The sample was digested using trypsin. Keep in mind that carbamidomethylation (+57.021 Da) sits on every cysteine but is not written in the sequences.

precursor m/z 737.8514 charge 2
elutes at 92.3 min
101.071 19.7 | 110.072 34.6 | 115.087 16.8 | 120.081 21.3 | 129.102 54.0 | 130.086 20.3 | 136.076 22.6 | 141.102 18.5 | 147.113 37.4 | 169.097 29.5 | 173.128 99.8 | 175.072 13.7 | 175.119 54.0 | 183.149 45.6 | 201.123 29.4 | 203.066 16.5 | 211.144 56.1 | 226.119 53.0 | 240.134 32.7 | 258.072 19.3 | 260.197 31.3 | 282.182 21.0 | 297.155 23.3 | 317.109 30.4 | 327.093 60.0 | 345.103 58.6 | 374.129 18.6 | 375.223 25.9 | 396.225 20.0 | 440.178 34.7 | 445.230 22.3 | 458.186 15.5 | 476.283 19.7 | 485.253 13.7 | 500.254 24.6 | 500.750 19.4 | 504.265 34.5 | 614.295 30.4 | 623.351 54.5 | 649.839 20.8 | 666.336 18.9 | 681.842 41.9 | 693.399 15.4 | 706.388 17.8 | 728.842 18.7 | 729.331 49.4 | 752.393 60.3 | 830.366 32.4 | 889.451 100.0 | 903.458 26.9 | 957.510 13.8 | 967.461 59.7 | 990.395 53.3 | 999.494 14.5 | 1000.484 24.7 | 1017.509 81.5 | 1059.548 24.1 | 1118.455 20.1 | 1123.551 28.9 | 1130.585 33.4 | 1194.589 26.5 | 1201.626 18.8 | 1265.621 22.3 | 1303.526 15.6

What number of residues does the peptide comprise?
Its length is 12 residues.

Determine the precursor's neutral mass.
1473.688 Da = 2 × (m/z − 1.00728).

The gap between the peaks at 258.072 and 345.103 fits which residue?
gap=87.031; residue=serine (S); residue mass=87.032

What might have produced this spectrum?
{"(+27.99)-DNSIQHEFSLTR": "good"}

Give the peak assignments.
101.071 -> imm. Q, 110.072 -> imm. H, 120.081 -> imm. F, 173.128 -> int. SI-CO, 175.119 -> y1, 201.123 -> int. SI, 258.072 -> b2, 317.109 -> a3, 327.093 -> b3-H2O, 345.103 -> b3, 440.178 -> b4-H2O, 445.230 -> y7 2+, 458.186 -> b4, 476.283 -> y4, 500.254 -> y8-H2O 2+, 500.750 -> y8-NH3 2+, 623.351 -> y5, 666.336 -> y11 2+, 728.842 -> precursor-H2O 2+, 729.331 -> precursor-NH3 2+, 752.393 -> y6, 889.451 -> y7, 999.494 -> y8-H2O, 1000.484 -> y8-NH3, 1017.509 -> y8, 1130.585 -> y9

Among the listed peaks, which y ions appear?
y1, y4, y5, y6, y7, y8, y9 and y11.

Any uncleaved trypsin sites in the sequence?
No missed cleavages.